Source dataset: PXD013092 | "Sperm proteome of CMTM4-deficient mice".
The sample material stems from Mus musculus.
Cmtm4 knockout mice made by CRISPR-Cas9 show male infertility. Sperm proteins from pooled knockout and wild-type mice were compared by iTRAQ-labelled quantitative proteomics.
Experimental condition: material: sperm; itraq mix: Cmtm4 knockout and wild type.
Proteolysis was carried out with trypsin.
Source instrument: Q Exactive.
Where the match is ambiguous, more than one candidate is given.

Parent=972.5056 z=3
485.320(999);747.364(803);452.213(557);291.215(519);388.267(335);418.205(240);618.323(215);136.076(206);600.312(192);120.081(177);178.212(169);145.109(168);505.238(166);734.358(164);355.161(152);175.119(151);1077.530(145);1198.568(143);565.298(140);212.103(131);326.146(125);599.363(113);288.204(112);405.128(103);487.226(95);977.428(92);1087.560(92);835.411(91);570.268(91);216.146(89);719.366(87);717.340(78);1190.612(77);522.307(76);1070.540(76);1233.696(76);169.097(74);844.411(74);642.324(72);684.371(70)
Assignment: (itraq4)-ASDSLEPPAADLFTGVLPNNYNPPK(itraq4) (near certain, 99%)
PTMs: an iTRAQ 4-plex tag on the N-terminus and an iTRAQ 4-plex tag on K25; Precursor error: -0.2 ppm; Explained intensity: 79%; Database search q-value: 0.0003; Protein match: Lysosomal alpha-mannosidase (Man2b1, O09159); Organism: Mus musculus; Observed mass: 2914.495 Da; Order taken from the database: S2-D3, P8-D11, L12-L17, P18-Y21
Peak assignments: immonium F 120.081, immonium Y 136.076, intact tag 145.109, int. PA 169.097, int. PN 212.103, b1+ 216.146, y1+ 291.215, int. PNN 326.146, int. PAAD 355.161, y2+ 388.267, b3+ 418.205, int. PPAAD 452.213, y3+ 485.320, b4-H2O+ 487.226, b4+ 505.238, int. PPAADL 565.298, y4+ 599.363, b5-H2O+ 600.312, b5+ 618.323, a6+ 719.366, b6+ 747.364, b7+ 844.411, y8-NH3+ 1070.540, y8+ 1087.560, b11+ 1198.568